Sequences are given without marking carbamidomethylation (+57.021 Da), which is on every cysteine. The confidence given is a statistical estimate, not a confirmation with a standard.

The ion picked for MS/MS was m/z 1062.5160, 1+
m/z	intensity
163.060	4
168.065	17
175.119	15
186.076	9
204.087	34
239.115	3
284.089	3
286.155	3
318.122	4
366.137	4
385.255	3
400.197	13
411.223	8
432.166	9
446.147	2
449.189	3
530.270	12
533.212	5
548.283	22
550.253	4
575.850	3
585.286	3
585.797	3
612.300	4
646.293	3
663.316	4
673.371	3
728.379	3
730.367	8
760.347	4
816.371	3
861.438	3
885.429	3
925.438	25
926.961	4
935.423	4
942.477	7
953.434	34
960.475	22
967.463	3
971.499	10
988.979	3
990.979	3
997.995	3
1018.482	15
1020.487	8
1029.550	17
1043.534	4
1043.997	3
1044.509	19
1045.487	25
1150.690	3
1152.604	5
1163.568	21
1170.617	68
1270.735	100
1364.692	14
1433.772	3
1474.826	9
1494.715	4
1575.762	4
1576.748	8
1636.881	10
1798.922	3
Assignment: VWNLTNCR
Certainty: 0.90
Modifications: only the fixed ones
Monoisotopic mass: 1061.5076 Da
Mass error: +1.0 ppm
Bonds covered: 5 of 7
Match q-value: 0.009
Protein: Small ribosomal subunit protein RACK1 (NEMVEDRAFT_v1g167953, A7S9A5)
Position in protein: 176-183
Protein's organism: Nematostella vectensis
Neutral mass: 1061.509 Da
Annotated peaks: y1 = 175.12; b2 = 286.16; b3 = 400.20; y3 = 449.19; y4-NH3 = 533.21; y5-NH3 = 646.29; y5 = 663.32; b6 = 728.38; y6-NH3 = 760.35; precursor-H2O = 1044.51; precursor-NH3 = 1045.49

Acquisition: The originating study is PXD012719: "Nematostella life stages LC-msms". organism=Nematostella vectensis. The digest was prepared with trypsin. Instrument = Q Exactive. Fragment peaks have been charge-reduced to 1+ wherever their charge could be determined.